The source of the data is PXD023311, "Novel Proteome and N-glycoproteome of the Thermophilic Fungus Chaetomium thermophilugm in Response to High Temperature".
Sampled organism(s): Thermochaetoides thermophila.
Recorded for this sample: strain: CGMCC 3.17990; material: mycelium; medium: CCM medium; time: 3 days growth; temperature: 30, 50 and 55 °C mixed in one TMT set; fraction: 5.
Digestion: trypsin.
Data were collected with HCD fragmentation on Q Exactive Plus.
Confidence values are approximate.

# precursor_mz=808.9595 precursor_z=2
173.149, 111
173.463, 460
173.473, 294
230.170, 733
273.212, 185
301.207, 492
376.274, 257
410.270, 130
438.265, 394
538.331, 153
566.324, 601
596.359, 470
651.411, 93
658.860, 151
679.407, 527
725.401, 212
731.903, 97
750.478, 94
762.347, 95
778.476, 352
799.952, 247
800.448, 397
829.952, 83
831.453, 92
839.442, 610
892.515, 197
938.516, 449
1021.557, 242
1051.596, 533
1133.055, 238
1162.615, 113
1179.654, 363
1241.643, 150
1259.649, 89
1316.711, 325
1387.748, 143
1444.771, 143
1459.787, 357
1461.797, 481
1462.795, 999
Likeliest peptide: [+229.1629]-AHQLVNEGYK[+229.1629] (confidence 99%)
Molecular formula: C67[13C]8H119N17[15N]2O20; Calculated monoisotopic mass: 1615.9088 Da; Intensity explained: 69%; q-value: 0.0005; Source protein: Serine/threonine-protein phosphatase (CTHT_0002040, G0RZ82); Protein's organism: Chaetomium thermophilum; Observed mass: 1615.904 Da
Annotation:
m/z 376.274: y1+
m/z 596.359: y3+
m/z 725.401: y4+
m/z 839.442: y5+
m/z 938.516: y6+
m/z 1051.596: y7+
m/z 1179.654: y8+
m/z 1316.711: y9+
m/z 658.860: y9++
m/z 301.207: b1+
m/z 438.265: b2+
m/z 566.324: b3+
m/z 679.407: b4+
m/z 778.476: b5+
m/z 892.515: b6+
m/z 1021.557: b7+
m/z 1241.643: b9+
m/z 273.212: a1+
m/z 410.270: a2+
m/z 538.331: a3+
m/z 651.411: a4+
m/z 750.478: a5+
m/z 799.952: prec-H2O++
m/z 800.448: prec-NH3++
m/z 230.170: whole tag